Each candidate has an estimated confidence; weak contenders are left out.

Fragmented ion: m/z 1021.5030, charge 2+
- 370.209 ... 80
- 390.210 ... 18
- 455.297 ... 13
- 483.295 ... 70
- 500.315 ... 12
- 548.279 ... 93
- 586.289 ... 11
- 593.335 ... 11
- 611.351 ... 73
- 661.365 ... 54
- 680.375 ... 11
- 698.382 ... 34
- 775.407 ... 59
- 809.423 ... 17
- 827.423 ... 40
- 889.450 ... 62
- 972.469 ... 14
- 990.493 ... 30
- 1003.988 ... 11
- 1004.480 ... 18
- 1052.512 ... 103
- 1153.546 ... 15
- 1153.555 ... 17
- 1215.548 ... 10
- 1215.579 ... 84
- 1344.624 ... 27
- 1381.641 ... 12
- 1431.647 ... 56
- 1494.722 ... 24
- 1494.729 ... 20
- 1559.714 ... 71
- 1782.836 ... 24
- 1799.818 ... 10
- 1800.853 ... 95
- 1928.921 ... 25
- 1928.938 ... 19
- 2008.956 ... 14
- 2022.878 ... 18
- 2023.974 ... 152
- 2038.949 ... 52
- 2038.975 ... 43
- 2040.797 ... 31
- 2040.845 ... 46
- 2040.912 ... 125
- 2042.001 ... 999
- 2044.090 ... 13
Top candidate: IQQIQSEYYNNLGTSQR
Conf.: 99%
Modifications: none
Chemical formula: C87H136N26O31
Calculated mass: 2040.9865 Da
Precursor error: +2.4 ppm
Explained intensity: 78%
Bond coverage: 13 of 16
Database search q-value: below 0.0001
Observed mass: 2040.991 Da
Stretches of unproven order: G13-T14, S15-R17
Assignments:
370.21  b(3)
390.21  y(3)
455.30  a(4)
483.30  b(4)
548.28  y(5)
593.34  b(5)-H2O
611.35  b(5)
661.37  y(6)
680.38  b(6)-H2O
698.38  b(6)
775.41  y(7)
809.42  b(7)-H2O
827.42  b(7)
889.45  y(8)
972.47  b(8)-H2O
990.49  b(8)
1052.51  y(9)
1153.56  b(9)
1215.58  y(10)
1344.62  y(11)
1381.64  b(11)
1431.65  y(12)
1494.72  b(12)
1559.71  y(13)
1782.84  y(15)-H2O
1800.85  y(15)
1928.92  y(16)
2042.00  p

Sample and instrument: The sample was taken from Chryseobacterium nematophagum. Sample conditions: material: culture supernatant (secreted proteins); time: overnight culture; extract: TCA precipitation. The peptides result from digestion with trypsin. Mass spectrometer used: timsTOF HT.